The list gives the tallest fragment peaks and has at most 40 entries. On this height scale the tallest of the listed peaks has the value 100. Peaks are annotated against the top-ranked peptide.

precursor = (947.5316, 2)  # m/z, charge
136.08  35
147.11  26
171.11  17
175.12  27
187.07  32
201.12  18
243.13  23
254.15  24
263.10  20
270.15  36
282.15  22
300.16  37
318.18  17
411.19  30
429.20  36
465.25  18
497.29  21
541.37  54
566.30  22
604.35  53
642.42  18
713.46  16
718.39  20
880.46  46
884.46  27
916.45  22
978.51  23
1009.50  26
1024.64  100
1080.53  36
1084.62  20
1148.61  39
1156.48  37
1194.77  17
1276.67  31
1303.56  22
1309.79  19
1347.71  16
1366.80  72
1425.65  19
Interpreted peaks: 147.11 y1 +K, 541.37 y5, 642.42 y6 +T, 713.46 y7 +A, 1024.64 y10 +PTL, 1194.77 y12 +GL, 1309.79 y13 +N[+0.9840], 1366.80 y14 +G, 187.07 b2 +EG, 300.16 b3 +I, 429.20 b4 +E, 282.15 b3-H2O, 411.19 b4-H2O, 171.11 int(GI), 243.13 int(IE), 270.15 int(ATP)
Plausible peptides:
  EGIEVGN[+0.9840]GLPTLATPAIIK | 0.99
Modifications: deamidation on N7 | Formula: C85H144N20O28 | Theoretical neutral mass: 1893.0459 Da | Precursor error: +1.5 ppm | Matched intensity: 46% | Backbone bonds with an ion: 11 of 18 | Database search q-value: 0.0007 | Source protein: Methyltransferase (SMT1, D8LBF8) | Position in protein: 277-295 | Species: Ectocarpus siliculosus | Measured neutral mass: 1893.049 Da | Order not shown by the fragments: E1-G2, G8-L9, P10-L12, P15-I18

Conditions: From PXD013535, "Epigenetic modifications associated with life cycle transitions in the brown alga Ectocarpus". Species sampled: Ectocarpus siliculosus. Sample conditions: strain: Ec32; material: histones from isolated nuclei; extract: acid-extracted histones, SDS-PAGE gel band, protease digest. The protease here was trypsin. How were the spectra acquired? On Q Exactive HF-X, using HCD.